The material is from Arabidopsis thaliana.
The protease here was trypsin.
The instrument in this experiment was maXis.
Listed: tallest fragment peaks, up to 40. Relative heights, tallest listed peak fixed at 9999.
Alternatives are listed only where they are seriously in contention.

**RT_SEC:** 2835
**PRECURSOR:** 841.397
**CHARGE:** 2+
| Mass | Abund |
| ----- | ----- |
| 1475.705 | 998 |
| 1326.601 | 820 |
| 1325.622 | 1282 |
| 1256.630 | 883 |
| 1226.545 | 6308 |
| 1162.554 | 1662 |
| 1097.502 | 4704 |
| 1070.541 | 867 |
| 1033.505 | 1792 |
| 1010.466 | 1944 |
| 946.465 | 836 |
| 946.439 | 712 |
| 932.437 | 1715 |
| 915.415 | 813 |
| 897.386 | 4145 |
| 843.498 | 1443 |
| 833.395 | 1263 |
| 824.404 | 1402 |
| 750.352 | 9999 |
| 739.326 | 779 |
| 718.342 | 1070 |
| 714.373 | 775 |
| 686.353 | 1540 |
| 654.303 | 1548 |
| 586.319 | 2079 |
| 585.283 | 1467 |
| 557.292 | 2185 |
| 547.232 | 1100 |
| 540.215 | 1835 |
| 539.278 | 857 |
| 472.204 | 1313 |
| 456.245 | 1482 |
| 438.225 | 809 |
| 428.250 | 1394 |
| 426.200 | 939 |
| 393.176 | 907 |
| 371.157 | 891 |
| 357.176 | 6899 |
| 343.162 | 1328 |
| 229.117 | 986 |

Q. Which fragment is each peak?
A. 393.176 is y3, 540.215 is y4, 750.352 is y6, 897.386 is y7, 1010.466 is y8, 1097.502 is y9, 1226.545 is y10, 1325.622 is y11, 229.117 is b2, 357.176 is b3, 456.245 is b4, 585.283 is b5, 932.437 is b8, 686.353 is y6-CH4SO, 946.465 is y8-CH4SO, 1033.505 is y9-CH4SO, 654.303 is b6-H2O, 915.415 is b8-NH3, 428.250 is a4, 557.292 is a5, 343.162 is internal DQV, 472.204 is internal DQVE

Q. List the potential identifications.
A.
* IDQVESLM[Oxidation]PLM[Oxidation]DMK: probable, 85%
* IDQVESLM[Oxidation]PLMDM[Oxidation]K: outside chance, 15%
The peaks do not settle the modification site.

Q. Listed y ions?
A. y3, y4, y6, y7, y8, y9, y10 and y11.

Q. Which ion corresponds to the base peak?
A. Peak at m/z 750.352, assigned y6: the last 6 residues (PLMDMK), charge 1+.

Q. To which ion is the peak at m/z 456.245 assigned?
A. m/z 456.245 is identified as b4, representing the first 4 residues (IDQV), charge 1+.